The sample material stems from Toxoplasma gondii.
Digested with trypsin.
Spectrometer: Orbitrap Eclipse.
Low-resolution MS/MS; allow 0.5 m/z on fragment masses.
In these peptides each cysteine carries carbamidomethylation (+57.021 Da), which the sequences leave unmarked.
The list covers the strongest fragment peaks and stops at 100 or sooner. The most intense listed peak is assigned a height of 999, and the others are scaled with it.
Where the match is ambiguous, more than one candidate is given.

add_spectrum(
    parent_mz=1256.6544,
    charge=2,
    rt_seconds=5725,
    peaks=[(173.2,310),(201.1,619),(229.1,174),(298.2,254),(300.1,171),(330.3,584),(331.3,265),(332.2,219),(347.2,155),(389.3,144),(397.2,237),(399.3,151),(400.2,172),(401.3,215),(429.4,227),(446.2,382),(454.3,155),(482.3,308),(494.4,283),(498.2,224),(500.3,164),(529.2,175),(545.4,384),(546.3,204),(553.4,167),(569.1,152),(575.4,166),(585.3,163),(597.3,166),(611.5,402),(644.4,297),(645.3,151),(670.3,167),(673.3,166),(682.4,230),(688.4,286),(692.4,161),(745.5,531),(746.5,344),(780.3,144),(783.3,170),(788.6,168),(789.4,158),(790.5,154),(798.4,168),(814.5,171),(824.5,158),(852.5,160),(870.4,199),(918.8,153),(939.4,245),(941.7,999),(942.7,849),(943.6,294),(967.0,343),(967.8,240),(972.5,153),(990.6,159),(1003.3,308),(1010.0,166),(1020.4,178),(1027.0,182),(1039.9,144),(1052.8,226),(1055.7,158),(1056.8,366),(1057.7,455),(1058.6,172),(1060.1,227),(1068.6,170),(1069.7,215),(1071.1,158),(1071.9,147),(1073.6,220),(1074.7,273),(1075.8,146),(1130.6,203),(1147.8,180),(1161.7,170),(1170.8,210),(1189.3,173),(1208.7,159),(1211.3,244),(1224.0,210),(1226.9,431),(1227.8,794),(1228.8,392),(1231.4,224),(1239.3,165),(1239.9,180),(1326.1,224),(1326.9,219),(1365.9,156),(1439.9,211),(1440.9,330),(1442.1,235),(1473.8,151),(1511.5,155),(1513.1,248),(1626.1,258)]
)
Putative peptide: TVEVADCLNANVGIDPVTVVDLAK 0.99
Mods: only the fixed ones; Chemical formula: C108H182N28O38S; Precursor error: +2.1 ppm; Source protein: Myosin H (TGME49_243250, A0A125YQD4); Protein positions: 67-90; Taxon: Toxoplasma gondii; Neutral mass: 2511.294 Da; Order not fixed by the main ion series: T1-V2, D6-A10, N11-V12, G13-I14, P16-V17, L22-K24
Peak assignments:
173.2,a2
201.1,b2
330.3,b3
331.3,y3
401.3,a4
429.4,b4
446.2,y4
482.3,b5-H2O
500.3,b5
545.4,y5
597.3,b6-H2O
644.4,y6
645.3,y6 isotope
745.5,y7
870.4,b8-H2O
941.7,y9
1056.8,y10
1073.6,b10
1226.9,y12
1439.9,y14